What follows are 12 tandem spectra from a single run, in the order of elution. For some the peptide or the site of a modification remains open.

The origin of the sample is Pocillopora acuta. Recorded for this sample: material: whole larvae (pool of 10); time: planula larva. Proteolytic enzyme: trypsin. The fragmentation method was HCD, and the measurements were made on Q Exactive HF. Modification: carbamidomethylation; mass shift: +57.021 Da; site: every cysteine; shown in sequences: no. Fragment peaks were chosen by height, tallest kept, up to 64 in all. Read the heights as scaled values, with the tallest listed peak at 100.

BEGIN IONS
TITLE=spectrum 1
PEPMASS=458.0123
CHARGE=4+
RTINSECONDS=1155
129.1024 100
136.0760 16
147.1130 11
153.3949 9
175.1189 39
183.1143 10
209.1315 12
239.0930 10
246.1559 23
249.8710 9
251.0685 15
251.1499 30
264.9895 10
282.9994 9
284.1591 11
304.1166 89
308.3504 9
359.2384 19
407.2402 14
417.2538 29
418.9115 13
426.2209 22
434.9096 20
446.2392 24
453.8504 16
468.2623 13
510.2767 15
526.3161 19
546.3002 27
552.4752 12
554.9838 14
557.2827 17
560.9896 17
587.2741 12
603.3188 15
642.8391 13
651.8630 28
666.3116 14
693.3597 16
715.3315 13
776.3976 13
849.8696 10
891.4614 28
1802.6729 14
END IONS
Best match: FKLHPSVKPTFEGGKR as its M+1 isotope (confidence 99%)
Molecular formula: C85H134N24O21 | Bond coverage: 8 of 15 | Order not shown by the fragments: K2-H4, P5-V7, P9-T10, G13-K15
Ion assignments: y1 at 175.1189, y4²⁺ at 209.1315, int(PSV) at 284.1591, y4 at 417.2538, y12³⁺ at 434.9096, y8²⁺ at 446.2392, y9²⁺ at 510.2767, b4 at 526.3161, y5 at 546.3002, y15³⁺ at 560.9896, y12²⁺ at 651.8630, y6 at 693.3597, y7-H2O at 776.3976, y8 at 891.4614

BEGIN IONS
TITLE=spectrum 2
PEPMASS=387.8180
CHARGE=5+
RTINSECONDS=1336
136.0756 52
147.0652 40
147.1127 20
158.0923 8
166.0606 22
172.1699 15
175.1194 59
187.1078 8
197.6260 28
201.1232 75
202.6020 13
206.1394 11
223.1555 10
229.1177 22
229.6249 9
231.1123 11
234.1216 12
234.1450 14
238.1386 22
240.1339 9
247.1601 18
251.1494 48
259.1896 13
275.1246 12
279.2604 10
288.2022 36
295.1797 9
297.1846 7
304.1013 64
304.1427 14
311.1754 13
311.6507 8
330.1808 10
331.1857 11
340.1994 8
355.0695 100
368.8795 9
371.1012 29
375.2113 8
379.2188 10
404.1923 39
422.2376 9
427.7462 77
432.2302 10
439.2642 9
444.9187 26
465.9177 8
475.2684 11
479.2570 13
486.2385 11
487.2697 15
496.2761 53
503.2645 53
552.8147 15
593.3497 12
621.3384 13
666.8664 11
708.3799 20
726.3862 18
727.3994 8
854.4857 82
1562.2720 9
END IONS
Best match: KQM[Oxidation]VVDILHPGRPNVSK as its M+1 isotope (confidence 99%)
Molecular formula: C84H144N26O24S | Bond coverage: 9 of 16 | Order not shown by the fragments: K1-M3, D6-I7, G11-V15
Ion assignments: y1 at 147.1127, b3²⁺ at 202.6020, y2 at 234.1450, b2-NH3 at 240.1339, y9³⁺ at 331.1857, b3-CH4SO at 340.1994, y10³⁺ at 368.8795, y7²⁺ at 379.2188, b3 at 404.1923, y8²⁺ at 427.7462, b4-CH4SO at 439.2642, y12³⁺ at 444.9187, a4 at 475.2684, b4-NH3 at 486.2385, y9-H2O²⁺ at 487.2697, y9²⁺ at 496.2761, b4 at 503.2645, y10²⁺ at 552.8147, y12²⁺ at 666.8664, y8 at 854.4857

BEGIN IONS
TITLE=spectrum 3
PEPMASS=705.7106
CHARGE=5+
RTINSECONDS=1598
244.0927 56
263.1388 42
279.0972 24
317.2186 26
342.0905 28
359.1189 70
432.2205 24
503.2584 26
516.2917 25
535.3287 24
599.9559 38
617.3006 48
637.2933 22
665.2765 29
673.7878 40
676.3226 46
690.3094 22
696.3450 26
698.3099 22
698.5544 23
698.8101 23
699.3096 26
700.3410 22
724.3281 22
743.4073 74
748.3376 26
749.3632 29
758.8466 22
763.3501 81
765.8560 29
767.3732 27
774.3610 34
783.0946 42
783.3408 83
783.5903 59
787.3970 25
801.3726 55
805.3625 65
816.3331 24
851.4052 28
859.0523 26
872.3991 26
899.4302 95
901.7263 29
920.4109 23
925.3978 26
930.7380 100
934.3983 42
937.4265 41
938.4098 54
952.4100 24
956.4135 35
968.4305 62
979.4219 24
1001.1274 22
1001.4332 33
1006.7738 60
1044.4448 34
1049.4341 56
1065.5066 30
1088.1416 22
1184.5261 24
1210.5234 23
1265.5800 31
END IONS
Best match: VYDQDLSEEEHFKEEEHNAEYDHDAFLGK as its M+1 isotope (confidence 90%)
Molecular formula: C154H215N39O57 | Bond coverage: 12 of 28 | Order not shown by the fragments: V1-Y2, D3-Q4, E8-K13, A19-E20, Y21-D24, A25-F26, L27-K29
Ion assignments: b2 at 263.1388, y3 at 317.2186, int(DQD) at 359.1189, y5 at 535.3287, y12²⁺ at 690.3094, y13²⁺ at 758.8466, y22³⁺ at 901.7263, y23³⁺ at 930.7380, y16²⁺ at 952.4100, y24³⁺ at 968.4305, y25³⁺ at 1006.7738, y9 at 1065.5066, y11 at 1265.5800

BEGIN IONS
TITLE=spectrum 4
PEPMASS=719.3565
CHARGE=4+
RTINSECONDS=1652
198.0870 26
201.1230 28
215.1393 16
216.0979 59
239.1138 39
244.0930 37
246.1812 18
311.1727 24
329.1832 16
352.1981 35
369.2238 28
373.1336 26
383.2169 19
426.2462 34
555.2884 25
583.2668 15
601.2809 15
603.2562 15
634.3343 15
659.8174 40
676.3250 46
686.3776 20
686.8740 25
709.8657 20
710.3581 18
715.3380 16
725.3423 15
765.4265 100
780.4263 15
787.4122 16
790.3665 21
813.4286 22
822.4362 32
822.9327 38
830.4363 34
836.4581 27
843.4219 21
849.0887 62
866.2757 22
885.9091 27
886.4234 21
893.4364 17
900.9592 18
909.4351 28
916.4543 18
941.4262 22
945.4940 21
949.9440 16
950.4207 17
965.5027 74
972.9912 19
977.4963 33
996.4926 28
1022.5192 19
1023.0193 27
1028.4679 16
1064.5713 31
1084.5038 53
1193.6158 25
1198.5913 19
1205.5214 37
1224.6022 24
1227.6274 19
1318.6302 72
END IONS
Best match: NTLPSSETVKQELQPDEFPDRSEVK as its M+1 isotope (confidence 65%); alternatively NTLPSSETVKQELQ[Deamidated]PDEFPDRSEVK (confidence 10%); alternatively NTLPSSETVKQ[Deamidated]ELQPDEFPDRSEVK (confidence 10%)
Ion assignments (best match): b2-H2O at 198.0870, b2 at 216.0979, y2 at 246.1812, b3-H2O at 311.1727, b3 at 329.1832, b6-NH3 at 583.2668, int(PSSETV) at 601.2809, y11²⁺ at 659.8174, y12-NH3²⁺ at 715.3380, y7 at 830.4363, y22³⁺ at 849.0887, y16²⁺ at 972.9912, y8 at 977.4963, y17²⁺ at 1022.5192, y17²⁺ 13C at 1023.0193, y21²⁺ at 1224.6022, y11 at 1318.6302

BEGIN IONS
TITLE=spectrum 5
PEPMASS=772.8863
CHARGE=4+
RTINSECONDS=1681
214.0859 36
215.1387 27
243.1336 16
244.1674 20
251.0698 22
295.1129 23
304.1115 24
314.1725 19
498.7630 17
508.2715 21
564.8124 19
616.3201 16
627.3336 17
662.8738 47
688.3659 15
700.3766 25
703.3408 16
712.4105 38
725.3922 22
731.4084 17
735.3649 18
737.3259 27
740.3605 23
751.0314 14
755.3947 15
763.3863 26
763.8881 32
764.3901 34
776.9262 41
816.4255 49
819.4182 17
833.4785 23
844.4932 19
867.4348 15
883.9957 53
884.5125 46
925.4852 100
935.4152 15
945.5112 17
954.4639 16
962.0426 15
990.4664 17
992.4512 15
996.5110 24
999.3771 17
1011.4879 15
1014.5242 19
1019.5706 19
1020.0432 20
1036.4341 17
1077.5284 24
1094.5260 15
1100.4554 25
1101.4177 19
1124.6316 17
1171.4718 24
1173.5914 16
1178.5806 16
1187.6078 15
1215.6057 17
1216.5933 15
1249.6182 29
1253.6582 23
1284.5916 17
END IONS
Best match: AIEATN[Deamidated]NSTM[Oxidation]DGVTLEVSLAKPQPANKDR as its M+1 isotope (confidence 40%); alternatively AIEATNN[Deamidated]STM[Oxidation]DGVTLEVSLAKPQPANKDR as its M+1 isotope (confidence 40%); alternatively AIEATNNSTM[Oxidation]DGVTLEVSLAKPQPANKDR as its M+2 isotope (confidence 5%)
Either deamidation, or the instrument picked a heavier isotope.
Ion assignments (best match): b3 at 314.1725, y12²⁺ at 662.8738, y6 at 700.3766, y13²⁺ at 712.4105, y14²⁺ at 776.9262, y15²⁺ at 833.4785, y16²⁺ at 883.9957, y8 at 925.4852, y18²⁺ at 962.0426, y19²⁺ at 1019.5706, y10 at 1124.6316

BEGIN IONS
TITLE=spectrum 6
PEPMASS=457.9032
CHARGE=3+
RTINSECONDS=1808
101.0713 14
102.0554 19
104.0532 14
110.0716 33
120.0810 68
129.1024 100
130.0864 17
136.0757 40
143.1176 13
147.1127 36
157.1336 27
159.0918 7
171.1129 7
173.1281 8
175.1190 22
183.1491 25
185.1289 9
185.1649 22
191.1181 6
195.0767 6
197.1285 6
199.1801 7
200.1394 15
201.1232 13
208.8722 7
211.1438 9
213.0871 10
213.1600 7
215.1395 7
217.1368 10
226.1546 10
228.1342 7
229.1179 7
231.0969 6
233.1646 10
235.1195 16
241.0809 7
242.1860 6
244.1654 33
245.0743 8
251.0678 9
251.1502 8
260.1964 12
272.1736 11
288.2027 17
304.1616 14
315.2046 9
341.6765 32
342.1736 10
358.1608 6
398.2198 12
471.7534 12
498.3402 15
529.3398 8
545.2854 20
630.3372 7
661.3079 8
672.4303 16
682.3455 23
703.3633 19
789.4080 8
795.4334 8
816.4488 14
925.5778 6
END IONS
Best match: EEAVFLHCLPR as its M+1 isotope (confidence 99%)
Molecular formula: C61H95N17O17S | Bond coverage: 6 of 10 | Order not shown by the fragments: E1-V4, C8-L9
Ion assignments: a1 at 102.0554, immonium H at 110.0716, immonium F at 120.0810, y1 at 175.1190, a2 at 231.0969, b2-H2O at 241.0809, y2 at 272.1736, y5²⁺ at 341.6765, y6²⁺ at 398.2198, y7²⁺ at 471.7534, y4 at 545.2854, y5 at 682.3455, y6 at 795.4334

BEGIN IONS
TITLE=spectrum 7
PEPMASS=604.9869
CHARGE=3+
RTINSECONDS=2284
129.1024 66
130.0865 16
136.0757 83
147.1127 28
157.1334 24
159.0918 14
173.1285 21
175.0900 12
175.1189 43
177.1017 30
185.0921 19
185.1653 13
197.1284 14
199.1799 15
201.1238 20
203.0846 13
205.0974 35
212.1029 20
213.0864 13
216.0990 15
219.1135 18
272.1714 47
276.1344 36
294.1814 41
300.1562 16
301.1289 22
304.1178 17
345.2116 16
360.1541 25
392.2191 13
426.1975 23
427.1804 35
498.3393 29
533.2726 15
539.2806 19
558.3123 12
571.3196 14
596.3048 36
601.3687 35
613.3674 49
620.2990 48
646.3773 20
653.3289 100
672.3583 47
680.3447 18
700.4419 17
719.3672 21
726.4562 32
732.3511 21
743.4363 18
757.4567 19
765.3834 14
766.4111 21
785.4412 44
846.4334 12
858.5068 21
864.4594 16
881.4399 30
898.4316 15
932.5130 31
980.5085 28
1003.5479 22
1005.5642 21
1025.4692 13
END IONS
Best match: SGGAPKEEVDAAVAELLR as its M+1 isotope (confidence 55%)
Ion assignments: y1 at 175.1189, y5 at 601.3687, y6 at 700.4419

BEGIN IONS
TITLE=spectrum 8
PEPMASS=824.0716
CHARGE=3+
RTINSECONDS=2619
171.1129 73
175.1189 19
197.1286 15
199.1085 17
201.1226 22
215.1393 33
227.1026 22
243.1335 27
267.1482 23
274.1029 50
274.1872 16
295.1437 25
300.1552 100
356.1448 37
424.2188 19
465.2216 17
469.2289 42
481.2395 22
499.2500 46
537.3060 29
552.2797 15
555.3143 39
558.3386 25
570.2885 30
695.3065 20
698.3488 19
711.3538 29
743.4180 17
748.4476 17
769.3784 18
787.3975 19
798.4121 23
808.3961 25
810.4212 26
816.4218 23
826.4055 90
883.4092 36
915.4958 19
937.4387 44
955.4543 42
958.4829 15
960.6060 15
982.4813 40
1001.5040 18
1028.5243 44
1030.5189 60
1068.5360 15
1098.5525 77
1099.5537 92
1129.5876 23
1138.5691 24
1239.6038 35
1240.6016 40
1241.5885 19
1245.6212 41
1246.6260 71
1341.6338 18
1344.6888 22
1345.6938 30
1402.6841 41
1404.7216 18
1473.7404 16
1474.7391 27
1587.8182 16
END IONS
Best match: VGSPTIGGFVDVTGDLQ[Deamidated]GAQAHTEL (confidence 99%)
Molecular formula: C107H168N28O39 | Bond coverage: 12 of 24 | Order not shown by the fragments: V1-I6, G7-F9, T13-D15, H22-L25
Ion assignments: y2-H2O at 243.1335, int(TGD) at 274.1029, int(LQ[Deamidated]G) at 300.1552, b5-H2O at 424.2188, y9-H2O²⁺ at 469.2289, y4-H2O at 481.2395, y4 at 499.2500, b6-H2O at 537.3060, y5-H2O at 552.2797, b6 at 555.3143, y5 at 570.2885, y6 at 698.3488, y7 at 769.3784, b9-H2O at 798.4121, y8-H2O at 808.3961, b9 at 816.4218, y8 at 826.4055, b10 at 915.4958, y9-H2O at 937.4387, y9 at 955.4543, b11 at 1030.5189, y10 at 1068.5360, b12 at 1129.5876, y13 at 1341.6338, b15 at 1402.6841

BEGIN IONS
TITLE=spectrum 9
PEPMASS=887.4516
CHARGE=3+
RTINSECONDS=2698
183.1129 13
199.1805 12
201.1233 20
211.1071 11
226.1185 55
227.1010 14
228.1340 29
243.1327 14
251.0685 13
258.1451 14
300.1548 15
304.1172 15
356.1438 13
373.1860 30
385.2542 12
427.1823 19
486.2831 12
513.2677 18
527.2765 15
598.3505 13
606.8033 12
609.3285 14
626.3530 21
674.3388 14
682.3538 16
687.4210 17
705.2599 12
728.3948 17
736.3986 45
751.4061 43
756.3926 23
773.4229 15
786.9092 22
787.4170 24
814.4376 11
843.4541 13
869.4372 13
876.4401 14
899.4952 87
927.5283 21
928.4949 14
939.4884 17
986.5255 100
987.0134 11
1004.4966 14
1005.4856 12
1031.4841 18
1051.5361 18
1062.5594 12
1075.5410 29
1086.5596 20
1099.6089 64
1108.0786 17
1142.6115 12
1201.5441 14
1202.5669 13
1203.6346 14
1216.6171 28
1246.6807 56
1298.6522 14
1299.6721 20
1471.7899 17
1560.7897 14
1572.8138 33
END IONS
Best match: LNSELEDALIDLEKAQTNASNLEK as its M+2 isotope (confidence 80%); alternatively LN[Deamidated]SELEDALIDLEKAQTNASNLEK as its M+1 isotope (confidence 10%)
Either deamidation, or the instrument picked a heavier isotope.
Ion assignments (best match): b2-NH3 at 211.1071, b2 at 228.1340, y2-H2O at 258.1451, b4-NH3 at 427.1823, y8 at 876.4401, y18²⁺ at 987.0134, y9 at 1004.4966, y19²⁺ at 1051.5361, y10 at 1075.5410, y20²⁺ at 1108.0786, y11 at 1203.6346, y14 at 1560.7897

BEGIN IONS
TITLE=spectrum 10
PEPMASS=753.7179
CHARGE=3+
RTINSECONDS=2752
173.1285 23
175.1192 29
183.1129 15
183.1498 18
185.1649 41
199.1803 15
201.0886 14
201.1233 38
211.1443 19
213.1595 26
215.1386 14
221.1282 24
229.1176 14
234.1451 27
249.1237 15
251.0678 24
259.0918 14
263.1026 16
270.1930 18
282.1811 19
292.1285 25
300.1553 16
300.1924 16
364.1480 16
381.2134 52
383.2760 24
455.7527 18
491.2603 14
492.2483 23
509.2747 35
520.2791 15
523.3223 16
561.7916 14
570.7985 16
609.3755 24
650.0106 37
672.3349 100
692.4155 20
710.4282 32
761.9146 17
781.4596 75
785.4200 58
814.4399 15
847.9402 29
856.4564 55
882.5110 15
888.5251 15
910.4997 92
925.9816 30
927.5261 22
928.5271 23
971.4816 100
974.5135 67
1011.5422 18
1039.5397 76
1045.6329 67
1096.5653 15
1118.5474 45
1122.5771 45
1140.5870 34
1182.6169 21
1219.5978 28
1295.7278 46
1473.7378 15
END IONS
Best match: LRLKM[Oxidation]GNCEETQTLHIGNK as its M+1 isotope (confidence 35%)
Ion assignments: b2 at 270.1930, b3 at 383.2760, y8²⁺ at 455.7527, y10-H2O²⁺ at 561.7916, y10²⁺ at 570.7985, y8 at 910.4997, b8-H2O at 971.4816, y9 at 1011.5422, b9 at 1118.5474, y10-H2O at 1122.5771, y10 at 1140.5870

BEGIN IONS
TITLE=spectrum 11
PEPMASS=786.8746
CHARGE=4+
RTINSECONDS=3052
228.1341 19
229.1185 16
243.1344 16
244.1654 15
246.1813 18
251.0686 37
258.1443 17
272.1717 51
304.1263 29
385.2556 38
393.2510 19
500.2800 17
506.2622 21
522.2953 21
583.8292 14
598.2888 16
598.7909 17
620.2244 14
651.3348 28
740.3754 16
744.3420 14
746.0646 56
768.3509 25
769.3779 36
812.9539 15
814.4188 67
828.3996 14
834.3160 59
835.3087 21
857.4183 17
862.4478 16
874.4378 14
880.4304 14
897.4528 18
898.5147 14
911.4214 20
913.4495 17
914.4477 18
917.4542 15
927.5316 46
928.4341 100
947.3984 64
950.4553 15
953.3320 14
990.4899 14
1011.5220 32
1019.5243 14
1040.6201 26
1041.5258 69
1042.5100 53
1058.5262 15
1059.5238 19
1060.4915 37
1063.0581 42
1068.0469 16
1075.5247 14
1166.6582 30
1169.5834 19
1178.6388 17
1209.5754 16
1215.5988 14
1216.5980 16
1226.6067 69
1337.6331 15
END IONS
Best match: MTEEEVDLLLSGLEDNQGQINYEEFVK as its M+2 isotope (confidence 80%); alternatively MTEEEVDLLLSGLEDN[Deamidated]QGQINYEEFVK as its M+1 isotope (confidence 15%)
Either deamidation, or the instrument picked a heavier isotope.
Ion assignments (best match): y2 at 246.1813, int(LSG) at 258.1443, y3 at 393.2510, y4 at 522.2953, b5 at 620.2244, y5 at 651.3348, b7 at 834.3160, y7-NH3 at 911.4214, y15²⁺ at 913.4495, y7 at 928.4341, b8 at 947.3984, y8 at 1041.5258, b9 at 1060.4915, y9 at 1169.5834, y10-NH3 at 1209.5754, y10 at 1226.6067, y11-NH3 at 1337.6331

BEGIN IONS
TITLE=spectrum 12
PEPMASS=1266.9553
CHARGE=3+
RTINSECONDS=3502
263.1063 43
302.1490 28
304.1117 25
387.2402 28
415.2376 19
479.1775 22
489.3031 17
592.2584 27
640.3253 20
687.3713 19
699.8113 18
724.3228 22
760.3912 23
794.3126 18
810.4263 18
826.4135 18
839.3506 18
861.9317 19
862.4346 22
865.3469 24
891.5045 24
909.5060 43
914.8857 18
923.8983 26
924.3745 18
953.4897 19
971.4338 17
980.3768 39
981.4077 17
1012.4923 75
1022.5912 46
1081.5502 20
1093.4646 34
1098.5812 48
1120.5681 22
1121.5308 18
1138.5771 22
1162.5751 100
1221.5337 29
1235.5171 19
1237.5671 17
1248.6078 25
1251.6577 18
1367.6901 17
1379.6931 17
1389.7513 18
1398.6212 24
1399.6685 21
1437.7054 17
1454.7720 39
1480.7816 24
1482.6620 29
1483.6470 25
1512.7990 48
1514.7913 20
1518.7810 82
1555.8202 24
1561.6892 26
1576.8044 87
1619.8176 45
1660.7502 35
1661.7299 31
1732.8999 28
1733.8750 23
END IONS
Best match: FFGHEDQFLNYYVYLGNIPFGIPLIDGGM[Oxidation]NTTK as its M+2 isotope (confidence 55%)
Ion assignments: b11²⁺ at 699.8113, y7 at 724.3228, y8 at 839.3506, y11-CH4SO at 1098.5812, y11 at 1162.5751, b11 at 1398.6212, y15-CH4SO at 1512.7990, b12 at 1561.6892, y15 at 1576.8044, b13 at 1660.7502